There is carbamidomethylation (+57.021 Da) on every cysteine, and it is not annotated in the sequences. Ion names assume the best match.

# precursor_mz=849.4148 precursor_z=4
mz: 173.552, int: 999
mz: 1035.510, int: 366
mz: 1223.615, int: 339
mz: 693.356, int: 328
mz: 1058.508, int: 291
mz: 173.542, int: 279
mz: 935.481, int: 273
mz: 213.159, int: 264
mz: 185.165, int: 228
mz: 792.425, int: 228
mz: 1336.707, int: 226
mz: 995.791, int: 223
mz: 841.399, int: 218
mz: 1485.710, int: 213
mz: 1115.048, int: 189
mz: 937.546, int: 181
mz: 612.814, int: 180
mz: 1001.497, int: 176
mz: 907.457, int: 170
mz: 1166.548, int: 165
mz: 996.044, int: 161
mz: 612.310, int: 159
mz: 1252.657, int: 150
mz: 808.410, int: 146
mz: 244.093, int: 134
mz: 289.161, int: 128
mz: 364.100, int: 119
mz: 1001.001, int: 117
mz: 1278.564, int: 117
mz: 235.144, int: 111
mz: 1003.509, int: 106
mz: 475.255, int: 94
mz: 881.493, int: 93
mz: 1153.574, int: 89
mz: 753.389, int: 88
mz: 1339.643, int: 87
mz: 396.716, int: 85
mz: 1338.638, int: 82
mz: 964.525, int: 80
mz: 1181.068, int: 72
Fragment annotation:
- b7^2+, 396.72
- b6, 693.36
- b7, 792.43
- y7, 881.49
- b8, 907.46
- y16^2+, 935.48
- y17^2+, 1001.00
- y17^2+ isotope, 1001.50
- b9, 1035.51
- y18^2+, 1058.51
- y19^2+, 1115.05
- b10, 1166.55
- y10, 1252.66
Plausible peptides:
#1 HVVLDEVDQMLDMGFADQVEEILCVAYKK (0.90)
Mods: only the fixed ones
Molecular formula: C149H236N36O48S3
Theoretical neutral mass: 3393.6295 Da
Error: +0.2 ppm
Share of listed intensity explained: 34%
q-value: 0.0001
Species: Mus musculus
Order not fixed by the main ion series: H1-E6, G14-V19, E20-I22, L23-K29

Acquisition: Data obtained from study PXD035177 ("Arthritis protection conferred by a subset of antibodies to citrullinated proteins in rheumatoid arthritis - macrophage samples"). The sample originates from Mus musculus. The study tests whether monoclonal anti-citrullinated protein antibodies from rheumatoid arthritis patients are pathogenic or protective in mouse arthritis models. For this dataset, proteins from LPS-stimulated mouse macrophages were immunoprecipitated with biotinylated monoclonal antibodies (E4, the L2 antibody and the E4 mutant) to compare which proteins each antibody binds. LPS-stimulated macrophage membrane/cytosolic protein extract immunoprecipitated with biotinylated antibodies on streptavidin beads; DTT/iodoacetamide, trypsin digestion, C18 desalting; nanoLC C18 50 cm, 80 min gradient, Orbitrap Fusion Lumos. Recorded for this sample: material: macrophage protein extract; treatment: LPS stimulation overnight; dose: 500 ng/ml LPS; extract: immunoprecipitation with biotinylated monoclonal antibody. Proteolysis: trypsin. Instrument and fragmentation method: Orbitrap Fusion Lumos, HCD.